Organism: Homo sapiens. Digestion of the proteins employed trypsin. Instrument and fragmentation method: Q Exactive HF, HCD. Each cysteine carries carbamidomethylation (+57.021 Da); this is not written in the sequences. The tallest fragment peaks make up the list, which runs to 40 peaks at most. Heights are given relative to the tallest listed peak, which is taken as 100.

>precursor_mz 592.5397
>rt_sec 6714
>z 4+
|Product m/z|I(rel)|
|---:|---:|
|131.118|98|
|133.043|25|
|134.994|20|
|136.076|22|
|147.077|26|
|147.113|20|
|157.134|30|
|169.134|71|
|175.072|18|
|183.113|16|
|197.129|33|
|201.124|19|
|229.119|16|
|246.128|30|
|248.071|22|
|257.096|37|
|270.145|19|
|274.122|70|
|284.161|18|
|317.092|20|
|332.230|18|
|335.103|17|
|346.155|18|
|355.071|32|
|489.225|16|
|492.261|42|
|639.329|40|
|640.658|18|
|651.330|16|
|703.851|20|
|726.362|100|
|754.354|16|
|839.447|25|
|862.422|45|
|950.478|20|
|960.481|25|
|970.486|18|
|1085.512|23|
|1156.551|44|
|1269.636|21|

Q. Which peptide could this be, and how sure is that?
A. LCSSPVSMVHLADMLSFCGKK
Confidence: 99%
Runners-up: -

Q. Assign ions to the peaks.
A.
133.043 → immonium C(cam)
147.077 → int. SS-28
147.113 → y1
169.134 → int. PV-28
175.072 → int. SS
183.113 → int. LS-18
197.129 → int. PV
201.124 → int. LS
246.128 → a2
248.071 → int. CS
274.122 → b2
284.161 → int. SPV
317.092 → int. CSS-18
332.230 → y3
335.103 → int. CSS
346.155 → int. CGK
492.261 → y4
639.329 → y5
640.658 → y17^3
651.330 → int. PVSMVH
703.851 → y12^2
726.362 → y6
839.447 → y7
862.422 → y15^2
960.481 → y17^2
970.486 → y8
1085.512 → y9
1156.551 → y10
1269.636 → y11

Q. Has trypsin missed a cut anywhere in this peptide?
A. The peptide has 1, after K20.

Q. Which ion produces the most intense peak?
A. The signal at m/z 726.362 corresponds to y6, namely the last 6 residues (SFCGKK), charge 1+.

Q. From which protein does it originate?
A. Protein misato homolog 1 (MSTO1, Q9BUK6), residues 346 to 366.

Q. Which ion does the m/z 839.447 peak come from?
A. For m/z 839.447, the assignment is y7: the last 7 residues (LSFCGKK), charge 1+.